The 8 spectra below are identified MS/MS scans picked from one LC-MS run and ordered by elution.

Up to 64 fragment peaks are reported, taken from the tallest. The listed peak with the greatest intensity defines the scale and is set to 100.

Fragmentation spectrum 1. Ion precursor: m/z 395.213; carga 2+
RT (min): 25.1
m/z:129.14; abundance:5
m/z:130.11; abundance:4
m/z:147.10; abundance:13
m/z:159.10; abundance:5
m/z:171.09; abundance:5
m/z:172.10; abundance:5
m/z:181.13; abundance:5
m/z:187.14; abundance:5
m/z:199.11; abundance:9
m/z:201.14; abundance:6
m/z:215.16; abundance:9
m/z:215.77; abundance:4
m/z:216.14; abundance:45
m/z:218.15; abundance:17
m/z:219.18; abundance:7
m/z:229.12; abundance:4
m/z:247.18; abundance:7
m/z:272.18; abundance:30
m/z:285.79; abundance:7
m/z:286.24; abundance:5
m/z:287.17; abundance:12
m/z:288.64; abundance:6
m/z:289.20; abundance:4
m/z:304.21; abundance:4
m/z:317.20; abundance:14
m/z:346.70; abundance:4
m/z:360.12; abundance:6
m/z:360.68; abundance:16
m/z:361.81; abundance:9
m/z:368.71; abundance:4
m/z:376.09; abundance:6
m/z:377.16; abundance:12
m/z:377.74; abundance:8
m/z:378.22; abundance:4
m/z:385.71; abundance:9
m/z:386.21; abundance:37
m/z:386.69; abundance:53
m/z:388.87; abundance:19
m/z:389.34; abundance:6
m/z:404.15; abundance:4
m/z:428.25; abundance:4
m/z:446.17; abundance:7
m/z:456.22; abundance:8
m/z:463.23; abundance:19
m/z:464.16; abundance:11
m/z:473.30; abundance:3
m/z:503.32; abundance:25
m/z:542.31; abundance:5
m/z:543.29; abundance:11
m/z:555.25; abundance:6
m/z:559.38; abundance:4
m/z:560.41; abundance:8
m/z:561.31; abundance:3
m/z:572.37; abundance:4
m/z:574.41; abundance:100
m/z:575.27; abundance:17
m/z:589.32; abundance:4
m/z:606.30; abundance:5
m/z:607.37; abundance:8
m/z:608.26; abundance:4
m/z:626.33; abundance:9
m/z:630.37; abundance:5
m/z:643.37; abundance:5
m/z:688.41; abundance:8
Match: TNAWVAK (prob. 0.99)
Chemical formula: C36H56N10O10
Intensity explained: 51%
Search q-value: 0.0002
Measured neutral mass: 788.411 Da
Fragment assignments: {"y1-18": 129.14, "y1": 147.10, "imm W": 159.10, "b2-17": 199.11, "y2-17": 201.14, "b2": 216.14, "y2": 218.15, "b3": 287.17, "y3": 317.20, "p-18^2": 386.69, "b4-17": 456.22, "b4": 473.30, "y4": 503.32, "b5-17": 555.25, "b5": 572.37, "y5": 574.41, "y5 13C": 575.27, "b6-17": 626.33, "b6": 643.37, "y6": 688.41}

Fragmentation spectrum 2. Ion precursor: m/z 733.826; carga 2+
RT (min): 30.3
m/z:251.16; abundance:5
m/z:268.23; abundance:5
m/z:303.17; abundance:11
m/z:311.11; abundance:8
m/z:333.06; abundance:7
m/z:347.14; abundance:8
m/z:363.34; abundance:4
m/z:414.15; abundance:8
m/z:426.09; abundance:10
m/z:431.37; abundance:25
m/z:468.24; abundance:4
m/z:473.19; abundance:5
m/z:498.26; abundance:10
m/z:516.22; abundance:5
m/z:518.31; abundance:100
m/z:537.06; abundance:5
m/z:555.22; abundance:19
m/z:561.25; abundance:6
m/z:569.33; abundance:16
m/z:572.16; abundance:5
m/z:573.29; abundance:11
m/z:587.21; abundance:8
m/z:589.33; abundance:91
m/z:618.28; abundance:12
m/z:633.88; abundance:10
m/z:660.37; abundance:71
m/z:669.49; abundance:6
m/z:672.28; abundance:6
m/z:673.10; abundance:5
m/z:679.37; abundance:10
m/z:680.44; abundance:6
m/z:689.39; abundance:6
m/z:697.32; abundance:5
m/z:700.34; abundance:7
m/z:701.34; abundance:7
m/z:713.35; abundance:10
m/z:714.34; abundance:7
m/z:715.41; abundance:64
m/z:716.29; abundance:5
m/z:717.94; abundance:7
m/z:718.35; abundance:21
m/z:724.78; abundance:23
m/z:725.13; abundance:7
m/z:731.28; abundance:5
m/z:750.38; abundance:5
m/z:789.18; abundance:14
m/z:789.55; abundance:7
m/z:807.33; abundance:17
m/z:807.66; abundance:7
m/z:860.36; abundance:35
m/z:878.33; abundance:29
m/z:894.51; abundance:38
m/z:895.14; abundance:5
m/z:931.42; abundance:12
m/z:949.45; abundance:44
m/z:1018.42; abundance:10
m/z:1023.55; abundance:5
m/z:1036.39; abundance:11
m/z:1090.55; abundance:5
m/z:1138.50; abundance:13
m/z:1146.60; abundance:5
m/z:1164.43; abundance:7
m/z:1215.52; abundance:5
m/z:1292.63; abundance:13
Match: EAQDEYAAASQQR (prob. 0.99)
Chemical formula: C59H91N19O25
Intensity explained: 69%
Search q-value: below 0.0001
Measured neutral mass: 1465.637 Da
Fragment assignments: {"y2": 303.17, "b3-18": 311.11, "y3-17": 414.15, "b4-18": 426.09, "y3": 431.37, "y4": 518.31, "b5-18": 555.22, "b5": 573.29, "y5": 589.33, "y11^2": 633.88, "y6": 660.37, "y12^2": 669.49, "y7-18": 713.35, "b6-18": 718.35, "p-18^2": 724.78, "b7": 807.33, "b8-18": 860.36, "b8": 878.33, "y8": 894.51, "b9-18": 931.42, "b9": 949.45, "b10-18": 1018.42, "y9": 1023.55, "b10": 1036.39, "y10": 1138.50, "b11-18": 1146.60, "b11": 1164.43, "b12": 1292.63}

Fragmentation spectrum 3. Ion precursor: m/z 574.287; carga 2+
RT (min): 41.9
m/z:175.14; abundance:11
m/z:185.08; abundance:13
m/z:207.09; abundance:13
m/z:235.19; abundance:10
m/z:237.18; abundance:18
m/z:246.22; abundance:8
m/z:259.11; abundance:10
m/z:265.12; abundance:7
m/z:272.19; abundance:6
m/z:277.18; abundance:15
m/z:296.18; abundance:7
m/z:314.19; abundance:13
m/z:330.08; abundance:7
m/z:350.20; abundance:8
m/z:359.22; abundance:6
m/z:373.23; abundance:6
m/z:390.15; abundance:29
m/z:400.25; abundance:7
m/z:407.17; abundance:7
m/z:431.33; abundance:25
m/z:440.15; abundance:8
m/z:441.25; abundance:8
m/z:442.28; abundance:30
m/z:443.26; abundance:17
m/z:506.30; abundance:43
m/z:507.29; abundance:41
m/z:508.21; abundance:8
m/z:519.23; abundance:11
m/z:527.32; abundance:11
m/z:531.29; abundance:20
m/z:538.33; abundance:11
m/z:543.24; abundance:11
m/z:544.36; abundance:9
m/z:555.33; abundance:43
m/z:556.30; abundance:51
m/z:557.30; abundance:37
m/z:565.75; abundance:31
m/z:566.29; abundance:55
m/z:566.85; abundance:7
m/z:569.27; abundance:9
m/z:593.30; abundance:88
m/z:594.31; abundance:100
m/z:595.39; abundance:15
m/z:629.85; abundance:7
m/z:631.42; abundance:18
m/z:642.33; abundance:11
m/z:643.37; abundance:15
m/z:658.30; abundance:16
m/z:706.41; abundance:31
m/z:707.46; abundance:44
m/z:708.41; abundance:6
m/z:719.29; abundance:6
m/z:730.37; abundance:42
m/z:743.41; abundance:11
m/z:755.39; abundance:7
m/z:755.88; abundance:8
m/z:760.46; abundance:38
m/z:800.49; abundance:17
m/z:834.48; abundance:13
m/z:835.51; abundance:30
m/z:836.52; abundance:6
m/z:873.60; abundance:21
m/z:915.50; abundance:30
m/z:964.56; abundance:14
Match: SPEQISPYAR (prob. 0.99)
Chemical formula: C50H78N14O17
Intensity explained: 26%
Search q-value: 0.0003
Measured neutral mass: 1146.559 Da
Fragment assignments: {"y1": 175.14, "b2": 185.08, "y2": 246.22, "b3-18": 296.18, "b3": 314.19, "b4": 442.28, "y4": 506.30, "a5": 527.32, "b5-17": 538.33, "b5": 555.33, "y5": 593.30, "b6": 642.33, "y6": 706.41, "y7": 834.48}

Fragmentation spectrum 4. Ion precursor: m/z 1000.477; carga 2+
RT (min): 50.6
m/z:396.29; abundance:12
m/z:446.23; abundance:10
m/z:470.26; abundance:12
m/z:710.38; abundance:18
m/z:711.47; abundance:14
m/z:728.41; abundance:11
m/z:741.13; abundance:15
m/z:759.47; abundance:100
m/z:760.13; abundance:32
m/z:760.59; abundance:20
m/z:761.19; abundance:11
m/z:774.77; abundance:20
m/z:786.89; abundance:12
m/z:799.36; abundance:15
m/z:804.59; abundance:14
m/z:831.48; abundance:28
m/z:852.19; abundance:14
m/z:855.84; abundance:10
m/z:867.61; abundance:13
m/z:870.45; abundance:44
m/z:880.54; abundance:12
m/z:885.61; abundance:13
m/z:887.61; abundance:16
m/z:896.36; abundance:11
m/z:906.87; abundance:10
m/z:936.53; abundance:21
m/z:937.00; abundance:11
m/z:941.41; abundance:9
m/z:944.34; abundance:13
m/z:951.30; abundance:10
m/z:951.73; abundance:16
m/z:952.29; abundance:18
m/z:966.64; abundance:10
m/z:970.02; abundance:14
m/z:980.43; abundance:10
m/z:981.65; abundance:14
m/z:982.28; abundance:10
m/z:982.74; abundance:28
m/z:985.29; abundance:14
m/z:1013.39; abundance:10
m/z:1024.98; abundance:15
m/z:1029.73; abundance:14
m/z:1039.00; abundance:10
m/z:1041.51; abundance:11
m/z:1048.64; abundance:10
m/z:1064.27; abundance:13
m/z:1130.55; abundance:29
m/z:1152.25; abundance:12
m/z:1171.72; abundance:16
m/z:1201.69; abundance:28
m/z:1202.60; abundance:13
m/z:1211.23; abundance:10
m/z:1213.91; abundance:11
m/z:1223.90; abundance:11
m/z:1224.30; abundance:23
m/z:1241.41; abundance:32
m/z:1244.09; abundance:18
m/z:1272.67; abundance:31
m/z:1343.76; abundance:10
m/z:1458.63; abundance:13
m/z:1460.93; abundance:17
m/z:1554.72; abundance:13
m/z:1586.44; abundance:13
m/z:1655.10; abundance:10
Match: EAAAAQDAAAENGAPTDVTVK (prob. 0.90)
Chemical formula: C82H134N24O34
Intensity explained: 37%
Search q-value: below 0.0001
Measured neutral mass: 1998.939 Da
Fragment assignments: {"b5-18": 396.29, "y4": 446.23, "b8-18": 710.38, "b8": 728.41, "y7": 759.47, "b9": 799.36, "b10": 870.45, "y9": 887.61, "y11": 1130.55, "y12": 1201.69, "y12 13C": 1202.60, "b14": 1241.41, "y13": 1272.67, "y14": 1343.76, "y15": 1458.63, "b17": 1554.72}

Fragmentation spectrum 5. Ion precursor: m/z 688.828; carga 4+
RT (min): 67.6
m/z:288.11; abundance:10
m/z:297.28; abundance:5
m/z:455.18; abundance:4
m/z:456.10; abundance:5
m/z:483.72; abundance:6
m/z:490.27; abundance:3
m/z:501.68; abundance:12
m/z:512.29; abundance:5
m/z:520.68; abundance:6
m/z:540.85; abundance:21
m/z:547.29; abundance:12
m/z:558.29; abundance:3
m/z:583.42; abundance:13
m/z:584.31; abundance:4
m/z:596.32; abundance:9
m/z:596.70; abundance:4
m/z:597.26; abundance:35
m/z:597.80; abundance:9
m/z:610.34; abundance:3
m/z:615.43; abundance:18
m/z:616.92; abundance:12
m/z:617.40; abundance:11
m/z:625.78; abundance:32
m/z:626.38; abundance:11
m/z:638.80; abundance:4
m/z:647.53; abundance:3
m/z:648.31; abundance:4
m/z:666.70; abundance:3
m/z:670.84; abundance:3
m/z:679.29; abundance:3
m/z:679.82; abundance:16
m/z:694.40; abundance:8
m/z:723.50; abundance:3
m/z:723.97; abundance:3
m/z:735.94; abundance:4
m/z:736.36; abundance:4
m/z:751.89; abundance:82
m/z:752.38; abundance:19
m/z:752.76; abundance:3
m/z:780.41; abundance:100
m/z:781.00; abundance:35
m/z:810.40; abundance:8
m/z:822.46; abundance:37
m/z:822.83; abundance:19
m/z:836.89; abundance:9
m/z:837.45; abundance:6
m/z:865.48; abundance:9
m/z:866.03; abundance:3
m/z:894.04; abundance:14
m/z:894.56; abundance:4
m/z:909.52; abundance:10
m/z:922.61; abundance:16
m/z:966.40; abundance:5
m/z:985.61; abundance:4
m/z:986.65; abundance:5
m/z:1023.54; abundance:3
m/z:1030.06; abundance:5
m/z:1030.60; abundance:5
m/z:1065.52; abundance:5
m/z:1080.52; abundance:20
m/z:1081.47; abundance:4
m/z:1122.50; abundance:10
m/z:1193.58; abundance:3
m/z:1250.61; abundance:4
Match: DGDPAKPEVGGGLGPEPVKEEFGNGDGK (prob. 0.99)
Chemical formula: C118H182N32O44
Intensity explained: 69%
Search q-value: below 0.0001
Measured neutral mass: 2751.283 Da
Fragment assignments: {"b3": 288.11, "b5": 456.10, "b10^2": 483.72, "y5": 490.27, "y14^3": 501.68, "b11^2": 512.29, "b12^2 or y10^2": 540.85, "y6": 547.29, "b6": 584.31, "y18^3": 596.32, "b13^2": 597.26, "y19^3": 615.43, "b14-18^2": 616.92, "b14^2": 625.78, "y12^2": 638.80, "y7": 694.40, "y14^2": 751.89, "y15^2": 780.41, "b8": 810.40, "y25^3": 822.46, "y16^2 or b18^2": 836.89, "y17^2": 865.48, "y18^2": 894.04, "b9": 909.52, "y19^2": 922.61, "b10": 966.40, "b11": 1023.54, "b21^2": 1030.06, "y10 or b12": 1080.52, "b13": 1193.58, "b14": 1250.61}

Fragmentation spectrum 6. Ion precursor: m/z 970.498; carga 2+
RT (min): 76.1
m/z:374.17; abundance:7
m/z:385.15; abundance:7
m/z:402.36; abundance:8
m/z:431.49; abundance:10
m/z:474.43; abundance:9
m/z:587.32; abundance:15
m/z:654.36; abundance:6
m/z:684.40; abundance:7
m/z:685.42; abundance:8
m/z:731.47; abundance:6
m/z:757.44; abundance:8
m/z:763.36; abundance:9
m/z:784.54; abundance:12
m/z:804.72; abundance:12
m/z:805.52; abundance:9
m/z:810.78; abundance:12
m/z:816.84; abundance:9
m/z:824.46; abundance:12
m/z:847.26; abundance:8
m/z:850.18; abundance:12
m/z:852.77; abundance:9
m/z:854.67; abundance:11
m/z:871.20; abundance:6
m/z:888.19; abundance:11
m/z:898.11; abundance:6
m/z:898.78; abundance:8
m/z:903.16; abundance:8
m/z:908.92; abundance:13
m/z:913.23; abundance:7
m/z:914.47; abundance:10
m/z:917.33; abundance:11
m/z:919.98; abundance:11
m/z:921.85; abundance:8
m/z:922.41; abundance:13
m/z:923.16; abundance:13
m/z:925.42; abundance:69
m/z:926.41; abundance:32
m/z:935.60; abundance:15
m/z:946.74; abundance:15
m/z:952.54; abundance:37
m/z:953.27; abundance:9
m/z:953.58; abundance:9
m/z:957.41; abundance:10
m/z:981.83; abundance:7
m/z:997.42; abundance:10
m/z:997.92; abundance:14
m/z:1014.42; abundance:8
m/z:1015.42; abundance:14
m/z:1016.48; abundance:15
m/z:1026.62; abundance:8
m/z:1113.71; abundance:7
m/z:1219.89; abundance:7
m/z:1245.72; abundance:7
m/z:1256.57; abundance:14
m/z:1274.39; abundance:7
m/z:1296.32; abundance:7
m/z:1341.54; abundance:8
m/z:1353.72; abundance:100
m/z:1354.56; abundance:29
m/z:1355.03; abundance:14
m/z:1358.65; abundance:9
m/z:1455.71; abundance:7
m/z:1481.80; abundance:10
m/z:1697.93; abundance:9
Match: VIVFQPETTPPAEGETPK (prob. 0.90)
Chemical formula: C88H138N20O29
Intensity explained: 39%
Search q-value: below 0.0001
Measured neutral mass: 1938.981 Da
Fragment assignments: {"b5": 587.32, "b6": 684.40, "y7": 731.47, "b8": 914.47, "y9": 925.42, "y9 13C": 926.41, "b9-18": 997.42, "b9": 1015.42, "y10": 1026.62, "y12": 1256.57, "y13": 1353.72, "y13 13C": 1354.56, "y14": 1481.80}

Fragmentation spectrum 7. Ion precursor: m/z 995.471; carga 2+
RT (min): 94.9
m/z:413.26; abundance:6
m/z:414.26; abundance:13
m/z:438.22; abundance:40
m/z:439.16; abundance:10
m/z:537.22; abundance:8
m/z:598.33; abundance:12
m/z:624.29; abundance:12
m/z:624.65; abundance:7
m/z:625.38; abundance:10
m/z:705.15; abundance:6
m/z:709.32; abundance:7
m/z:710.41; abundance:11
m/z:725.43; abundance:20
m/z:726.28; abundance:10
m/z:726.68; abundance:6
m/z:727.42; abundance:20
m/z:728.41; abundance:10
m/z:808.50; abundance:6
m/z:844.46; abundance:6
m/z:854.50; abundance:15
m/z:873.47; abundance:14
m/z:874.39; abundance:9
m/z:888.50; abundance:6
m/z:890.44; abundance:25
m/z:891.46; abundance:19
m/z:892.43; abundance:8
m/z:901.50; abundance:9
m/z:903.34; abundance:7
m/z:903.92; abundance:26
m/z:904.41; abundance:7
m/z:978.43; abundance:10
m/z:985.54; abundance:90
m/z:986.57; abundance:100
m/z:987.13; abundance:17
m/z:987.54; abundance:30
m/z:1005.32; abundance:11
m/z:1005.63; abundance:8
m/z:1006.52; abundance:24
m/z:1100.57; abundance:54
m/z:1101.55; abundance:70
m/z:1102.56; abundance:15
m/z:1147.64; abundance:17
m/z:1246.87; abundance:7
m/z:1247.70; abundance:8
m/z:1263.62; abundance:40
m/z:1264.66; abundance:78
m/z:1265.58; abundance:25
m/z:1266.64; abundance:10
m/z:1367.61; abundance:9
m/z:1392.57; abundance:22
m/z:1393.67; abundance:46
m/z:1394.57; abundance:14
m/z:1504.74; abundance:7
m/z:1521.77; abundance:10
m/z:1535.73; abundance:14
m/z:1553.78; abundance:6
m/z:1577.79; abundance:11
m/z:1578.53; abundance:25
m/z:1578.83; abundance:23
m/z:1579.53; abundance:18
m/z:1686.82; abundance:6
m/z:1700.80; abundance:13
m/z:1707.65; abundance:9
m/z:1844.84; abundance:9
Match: IAVEGQEYDPYTSVFGSK (prob. 0.99)
Chemical formula: C90H132N20O31
Intensity explained: 48%
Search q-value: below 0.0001
Measured neutral mass: 1988.927 Da
Fragment assignments: {"b4": 413.26, "y4": 438.22, "y4 13C": 439.16, "y5": 537.22, "b6": 598.33, "y6": 624.29, "b7-18": 709.32, "b7-17": 710.41, "y7": 725.43, "y7 13C": 726.28, "b7": 727.42, "b7 13C": 728.41, "b8-17": 873.47, "b8-17 13C": 874.39, "y8": 888.50, "b8": 890.44, "y16^2": 903.34, "y9": 985.54, "p-18^2": 986.57, "b9": 1005.63, "y10": 1100.57, "b10": 1102.56, "b11-18": 1247.70, "y11": 1263.62, "y12": 1392.57, "b14-17": 1535.73, "y14": 1577.79}

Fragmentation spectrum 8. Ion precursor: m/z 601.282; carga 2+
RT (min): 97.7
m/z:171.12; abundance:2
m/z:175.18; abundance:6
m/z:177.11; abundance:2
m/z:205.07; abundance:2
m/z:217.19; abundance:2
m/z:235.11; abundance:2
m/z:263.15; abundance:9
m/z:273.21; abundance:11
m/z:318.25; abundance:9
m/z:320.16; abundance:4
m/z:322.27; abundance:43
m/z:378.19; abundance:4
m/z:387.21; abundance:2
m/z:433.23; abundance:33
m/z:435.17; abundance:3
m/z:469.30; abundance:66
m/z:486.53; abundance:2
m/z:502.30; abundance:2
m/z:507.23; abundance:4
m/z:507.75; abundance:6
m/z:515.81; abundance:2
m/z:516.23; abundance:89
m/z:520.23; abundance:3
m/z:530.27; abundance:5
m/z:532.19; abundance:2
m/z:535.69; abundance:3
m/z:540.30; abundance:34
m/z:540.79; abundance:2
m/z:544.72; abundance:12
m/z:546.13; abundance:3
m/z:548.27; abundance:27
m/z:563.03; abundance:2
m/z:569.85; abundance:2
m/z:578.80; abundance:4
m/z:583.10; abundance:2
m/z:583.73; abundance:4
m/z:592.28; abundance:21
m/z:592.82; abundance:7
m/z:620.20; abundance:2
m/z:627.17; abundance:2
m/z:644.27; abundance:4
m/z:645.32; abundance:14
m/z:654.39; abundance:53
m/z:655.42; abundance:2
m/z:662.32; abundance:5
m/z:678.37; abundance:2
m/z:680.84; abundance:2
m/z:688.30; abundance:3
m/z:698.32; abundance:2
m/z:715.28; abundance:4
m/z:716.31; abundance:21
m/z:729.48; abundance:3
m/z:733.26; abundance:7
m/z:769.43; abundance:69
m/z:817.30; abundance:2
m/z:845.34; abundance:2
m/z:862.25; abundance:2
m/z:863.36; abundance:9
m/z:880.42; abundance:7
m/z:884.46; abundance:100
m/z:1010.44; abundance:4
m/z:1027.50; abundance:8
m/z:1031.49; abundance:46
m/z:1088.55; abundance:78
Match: IGFDDNAFFR (prob. 0.99)
Chemical formula: C56H76N14O16
Intensity explained: 87%
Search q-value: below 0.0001
Measured neutral mass: 1200.549 Da
Fragment assignments: {"b2": 171.12, "y1": 175.18, "b3": 318.25, "y2": 322.27, "b4": 433.23, "y3": 469.30, "y8^2": 516.23, "b5-18": 530.27, "y4": 540.30, "y9^2": 544.72, "b5": 548.27, "p-18^2": 592.28, "b6-18": 644.27, "b6-17": 645.32, "y5": 654.39, "y5 13C": 655.42, "b6": 662.32, "b7-18": 715.28, "b7-17": 716.31, "b7": 733.26, "y6": 769.43, "b8-17": 863.36, "b8": 880.42, "y7": 884.46, "b9-17": 1010.44, "b9": 1027.50, "y8": 1031.49, "y9": 1088.55}

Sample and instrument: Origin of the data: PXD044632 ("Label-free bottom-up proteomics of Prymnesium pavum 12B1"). In terms of species, the sample is from Prymnesium parvum. Sample conditions: strain: 12B1; material: lyophilized cell pellet; extract: tryptic peptides (urea/SDS lysate). The sample was digested using trypsin. Run on Orbitrap Fusion, fragmented with CID. Fragment tolerance: 0.5 m/z.